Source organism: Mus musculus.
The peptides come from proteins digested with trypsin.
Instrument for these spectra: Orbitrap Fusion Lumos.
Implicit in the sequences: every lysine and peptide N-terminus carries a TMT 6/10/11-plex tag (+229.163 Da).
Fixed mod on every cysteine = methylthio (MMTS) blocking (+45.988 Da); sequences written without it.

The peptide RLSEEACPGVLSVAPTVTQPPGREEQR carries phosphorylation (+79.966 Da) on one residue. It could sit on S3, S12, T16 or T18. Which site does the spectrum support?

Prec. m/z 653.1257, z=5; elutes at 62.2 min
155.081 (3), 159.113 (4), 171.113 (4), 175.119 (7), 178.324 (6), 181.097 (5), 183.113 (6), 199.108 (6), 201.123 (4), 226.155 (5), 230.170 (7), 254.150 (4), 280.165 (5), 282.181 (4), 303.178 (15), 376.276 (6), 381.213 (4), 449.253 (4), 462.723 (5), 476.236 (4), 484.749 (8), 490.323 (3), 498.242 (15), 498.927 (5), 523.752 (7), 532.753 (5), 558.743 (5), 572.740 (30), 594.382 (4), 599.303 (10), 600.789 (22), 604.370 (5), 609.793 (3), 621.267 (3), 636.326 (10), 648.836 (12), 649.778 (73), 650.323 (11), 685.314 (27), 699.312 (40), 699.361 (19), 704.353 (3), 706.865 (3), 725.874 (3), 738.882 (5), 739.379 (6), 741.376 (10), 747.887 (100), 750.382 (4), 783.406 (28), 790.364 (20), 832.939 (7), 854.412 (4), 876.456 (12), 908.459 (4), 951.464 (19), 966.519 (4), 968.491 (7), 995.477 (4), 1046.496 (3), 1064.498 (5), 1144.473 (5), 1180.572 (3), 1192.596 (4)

The site is S3, and the peptide is written RLS[Phospho]EEACPGVLSVAPTVTQPPGREEQR. Placement on S3 fits b7^2 at 572.740, b9^2 at 649.778 and b10^2 at 699.312; placement on S12 does not. On the basis of b9^2 at 649.778, b10^2 at 699.312 and y13^2 at 747.887, the site that fits is S3, not T16. The modification must be on S3, not on T18, to fit b9^2 at 649.778, b10^2 at 699.312 and y13^2 at 747.887.

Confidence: high
What each peak is: y1 (175.12), y2 (303.18), y8 (968.49), y8^2 (484.75), y10^2 (599.30), y11^2 (648.84), y12^2 (699.36), y13^2 (747.89), y13^3 (498.93), y14^2 (783.41), y15^2 (832.94), y16^2 (876.46), b5^2 (462.72), b6 (995.48), b6^2 (498.24), b7 (1144.47), b7^2 (572.74), b8^2 (621.27), b9^2 (649.78), b10^2 (699.31), y7-NH3 (854.41), y8-NH3 (951.46), y8-NH3^2 (476.24), y10-NH3 (1180.57), y13-H2O^2 (738.88), y13-NH3^2 (739.38), b6-H3PO4^2 (449.25), b7-H3PO4 (1046.50), b7-H3PO4^2 (523.75), b9-H3PO4^2 (600.79), b10-H3PO4^2 (650.32), b11-H3PO4^2 (706.87), b12-H3PO4^2 (750.38), b12-H2O^2 (790.36), int(PG) (155.08), int(VA) (171.11), int(PT-H2O) (181.10), int(LS-H2O) (183.11), int(PT) (199.11), int(LS) (201.12), int(PGV) (254.15), whole tag (230.17)